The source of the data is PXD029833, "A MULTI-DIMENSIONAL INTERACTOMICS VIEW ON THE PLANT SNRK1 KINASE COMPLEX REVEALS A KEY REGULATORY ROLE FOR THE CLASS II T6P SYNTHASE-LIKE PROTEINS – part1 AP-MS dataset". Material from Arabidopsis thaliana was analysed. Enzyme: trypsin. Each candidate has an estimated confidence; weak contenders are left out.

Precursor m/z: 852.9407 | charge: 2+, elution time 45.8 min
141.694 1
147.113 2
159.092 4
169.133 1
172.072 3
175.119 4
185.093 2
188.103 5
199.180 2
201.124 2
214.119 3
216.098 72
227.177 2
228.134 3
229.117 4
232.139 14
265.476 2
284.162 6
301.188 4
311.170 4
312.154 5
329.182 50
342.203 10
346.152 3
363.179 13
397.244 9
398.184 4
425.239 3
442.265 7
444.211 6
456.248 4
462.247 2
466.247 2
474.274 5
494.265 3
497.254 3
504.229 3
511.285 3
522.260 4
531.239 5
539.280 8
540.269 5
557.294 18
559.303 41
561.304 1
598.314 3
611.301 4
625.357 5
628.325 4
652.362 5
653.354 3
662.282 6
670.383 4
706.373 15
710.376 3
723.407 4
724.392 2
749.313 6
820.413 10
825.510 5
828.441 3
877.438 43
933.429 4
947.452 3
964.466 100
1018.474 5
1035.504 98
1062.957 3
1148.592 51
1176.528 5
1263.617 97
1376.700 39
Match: TNLLDLASGNFPVMGR (0.99)
Calculated monoisotopic mass: 1703.8665 Da | Mass error: +0.2 ppm | Matched intensity: 87% | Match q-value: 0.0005 | Source protein: Probable alpha,alpha-trehalose-phosphate synthase [UDP-forming] 7 (TPS7, Q9LMI0) | Protein's organism: Arabidopsis thaliana | Order not shown by the fragments: T1-N2
Matched peaks: [(172.072, "GN internal"), (175.119, "y1"), (188.103, "a2"), (199.180, "LL-CO internal"), (201.124, "LD-CO internal"), (216.098, "b2"), (227.177, "LL internal"), (228.134, "NL internal"), (229.117, "LD internal"), (232.139, "y2"), (301.188, "a3"), (311.170, "b3-H2O"), (312.154, "b3-NH3"), (329.182, "b3"), (342.203, "LLD internal"), (346.152, "y3-NH3"), (363.179, "y3"), (425.239, "b4-NH3"), (442.265, "b4"), (456.248, "NLLD internal"), (462.247, "y4"), (539.280, "b5-H2O"), (540.269, "b5-NH3"), (557.294, "b5"), (559.303, "y5"), (652.362, "b6-H2O"), (653.354, "b6-NH3"), (670.383, "b6"), (706.373, "y6"), (723.407, "b7-H2O"), (724.392, "b7-NH3"), (820.413, "y7"), (828.441, "b8"), (877.438, "y8"), (947.452, "y9-NH3"), (964.466, "y9"), (1018.474, "y10-NH3"), (1035.504, "y10"), (1148.592, "y11"), (1263.617, "y12"), (1376.700, "y13")]